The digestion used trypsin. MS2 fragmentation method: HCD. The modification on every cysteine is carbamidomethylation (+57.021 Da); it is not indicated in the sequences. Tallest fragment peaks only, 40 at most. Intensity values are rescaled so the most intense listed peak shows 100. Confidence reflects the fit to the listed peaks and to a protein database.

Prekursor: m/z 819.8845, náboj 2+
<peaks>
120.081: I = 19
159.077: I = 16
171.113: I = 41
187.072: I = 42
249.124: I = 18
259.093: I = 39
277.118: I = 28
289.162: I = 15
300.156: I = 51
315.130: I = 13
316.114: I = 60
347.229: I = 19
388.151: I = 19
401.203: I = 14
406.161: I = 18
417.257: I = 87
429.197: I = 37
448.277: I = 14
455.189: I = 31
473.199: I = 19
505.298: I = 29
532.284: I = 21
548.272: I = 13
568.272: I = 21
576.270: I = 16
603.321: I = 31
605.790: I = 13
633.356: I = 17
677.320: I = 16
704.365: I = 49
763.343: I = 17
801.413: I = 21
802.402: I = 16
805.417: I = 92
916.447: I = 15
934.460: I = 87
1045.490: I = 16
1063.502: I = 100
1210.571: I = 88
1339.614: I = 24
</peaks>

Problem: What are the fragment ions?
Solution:
- 417.257: y3 +NRK
- 532.284: y4 +D
- 603.321: y5 +A
- 704.365: y6 +T
- 805.417: y7 +T
- 934.460: y8 +E
- 1063.502: y9 +E
- 1210.571: y10 +F
- 605.790: y10++
- 1339.614: y11 +E
- 763.343: y13++ +GQ[+0.9840]
- 171.113: b2 +LG
- 300.156: b3 +Q[+0.9840]
- 429.197: b4 +E
- 576.270: b5 +F
- 916.447: y8-H2O
- 1045.490: y9-H2O
- 401.203: a4
- 548.272: a5
- 159.077: int. GQ[+0.9840]-CO
- 187.072: int. GQ[+0.9840]
- 249.124: int. EF-CO
- 259.093: int. Q[+0.9840]E
- 277.118: int. EF
- 316.114: int. GQ[+0.9840]E
- 388.151: int. Q[+0.9840]EF-H2O
- 406.161: int. Q[+0.9840]EF
- 120.081: Imm-F

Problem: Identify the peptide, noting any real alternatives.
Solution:
1. LGQ[+0.9840]EFEETTADNRK (prob. 99%)

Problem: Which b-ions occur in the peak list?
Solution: b2, b3, b4 and b5.

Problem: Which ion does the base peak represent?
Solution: m/z 1063.502 is identified as y9, representing the last 9 residues (EETTADNRK), charge 1+.

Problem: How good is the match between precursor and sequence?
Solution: Against the calculated m/z of 819.8839, the error is +0.7 ppm.